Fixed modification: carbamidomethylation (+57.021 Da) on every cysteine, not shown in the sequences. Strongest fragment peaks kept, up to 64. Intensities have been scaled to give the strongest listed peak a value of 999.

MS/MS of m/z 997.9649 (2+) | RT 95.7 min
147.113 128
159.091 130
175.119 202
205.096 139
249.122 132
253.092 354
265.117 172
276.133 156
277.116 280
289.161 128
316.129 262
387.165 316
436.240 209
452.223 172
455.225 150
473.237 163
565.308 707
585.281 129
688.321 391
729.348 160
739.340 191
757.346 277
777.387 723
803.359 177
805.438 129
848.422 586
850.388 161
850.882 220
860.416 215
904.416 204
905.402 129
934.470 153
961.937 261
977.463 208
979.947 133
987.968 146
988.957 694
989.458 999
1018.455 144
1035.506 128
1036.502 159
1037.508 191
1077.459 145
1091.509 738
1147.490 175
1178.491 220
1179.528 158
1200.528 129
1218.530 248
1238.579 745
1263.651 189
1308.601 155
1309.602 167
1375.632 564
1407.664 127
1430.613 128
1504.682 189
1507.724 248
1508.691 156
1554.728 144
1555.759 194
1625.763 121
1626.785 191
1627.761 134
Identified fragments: 175.12 is y1 | 249.12 is a2 | 277.12 is b2 | 289.16 is y2 | 452.22 is y3 | 473.24 is b4-H2O | 565.31 is y4 | 688.32 is y11²⁺ | 729.35 is a6 | 739.34 is b6-H2O | 757.35 is b6 | 777.39 is y6 | 803.36 is y13²⁺ | 848.42 is y7 | 904.42 is b7 | 977.46 is y8 | 988.96 is p-H2O²⁺ | 989.46 is p-NH3²⁺ | 1018.46 is b8 | 1091.51 is y9 | 1147.49 is b9 | 1200.53 is b10-H2O | 1218.53 is b10 | 1238.58 is y10 | 1375.63 is y11 | 1430.61 is b12 | 1504.68 is y12
Rank 1: EFLTEHFNEAPDLYNR, very high
Modified residues: none; Chemical formula: C90H127N23O29; Monoisotopic mass: 1993.9170 Da; Share of listed intensity explained: 59%; Bonds covered: 13 of 15; From protein: Anaphase-promoting complex subunit 4 (ANAPC4, Q9UJX5); Protein positions: 450-465; Precursor neutral mass: 1993.915 Da; Stretches of unproven order: E1-F2, P11-D12

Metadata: Sample from Homo sapiens. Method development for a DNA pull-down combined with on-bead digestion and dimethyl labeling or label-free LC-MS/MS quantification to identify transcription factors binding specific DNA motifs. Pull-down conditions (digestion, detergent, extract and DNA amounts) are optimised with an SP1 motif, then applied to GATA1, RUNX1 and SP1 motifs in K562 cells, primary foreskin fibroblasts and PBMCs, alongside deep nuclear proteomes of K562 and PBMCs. Recorded for this sample: strain: K562; treatment: none (nuclear proteome); extract: nuclear extract, FASP digest; method: label-free, SAX fractionation; fraction: SAX pH 3. The fragments were produced by HCD.